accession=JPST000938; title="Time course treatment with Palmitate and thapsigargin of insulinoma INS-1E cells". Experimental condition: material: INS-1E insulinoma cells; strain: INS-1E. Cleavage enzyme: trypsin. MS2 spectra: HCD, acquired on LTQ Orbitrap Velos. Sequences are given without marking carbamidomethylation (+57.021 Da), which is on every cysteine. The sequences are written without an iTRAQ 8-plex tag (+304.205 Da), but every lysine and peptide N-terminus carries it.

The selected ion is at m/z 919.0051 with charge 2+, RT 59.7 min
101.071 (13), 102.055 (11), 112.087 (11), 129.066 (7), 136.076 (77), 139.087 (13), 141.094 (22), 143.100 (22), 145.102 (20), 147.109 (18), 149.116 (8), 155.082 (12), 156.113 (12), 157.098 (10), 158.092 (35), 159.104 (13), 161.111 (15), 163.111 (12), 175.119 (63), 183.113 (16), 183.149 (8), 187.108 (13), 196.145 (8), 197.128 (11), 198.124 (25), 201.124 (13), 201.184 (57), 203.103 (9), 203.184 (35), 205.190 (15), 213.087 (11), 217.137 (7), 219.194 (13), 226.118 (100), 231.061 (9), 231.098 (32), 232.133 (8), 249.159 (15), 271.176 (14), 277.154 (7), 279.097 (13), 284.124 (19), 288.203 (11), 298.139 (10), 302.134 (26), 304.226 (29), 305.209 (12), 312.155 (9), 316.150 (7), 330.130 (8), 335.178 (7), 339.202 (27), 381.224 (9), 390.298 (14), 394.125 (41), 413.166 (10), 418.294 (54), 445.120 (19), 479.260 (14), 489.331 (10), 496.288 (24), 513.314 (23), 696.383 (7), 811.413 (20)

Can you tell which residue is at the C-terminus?
R = arginine.

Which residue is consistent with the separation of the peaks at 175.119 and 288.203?
Spacing 113.084 -> leucine or isoleucine (L/I), residue mass 113.084.

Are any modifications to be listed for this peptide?
No, none.

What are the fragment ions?
y1 = 175.119; y2 = 288.203; y4 = 513.314; b1 = 418.294; b3 = 696.383; b4 = 811.413; y1-NH3 = 158.092; y2-NH3 = 271.176; y4-NH3 = 496.288; a1 = 390.298; internal TEA-H2O = 284.124; internal DVT-H2O = 298.139; internal TEA = 302.134; internal DVT = 316.150; internal DDV = 330.130; internal LPQ = 339.202; internal YDD = 394.125; Q immonium = 101.071; E immonium = 102.055; R-NH3 immonium = 112.087; Y immonium = 136.076; cleaved tag = 305.209

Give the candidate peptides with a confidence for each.
* LYDDVTEALPQLR | very strong

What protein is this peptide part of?
Probable proline--tRNA ligase, mitochondrial (Pars2, Q5M7W7, Rattus norvegicus), residues 393 to 405.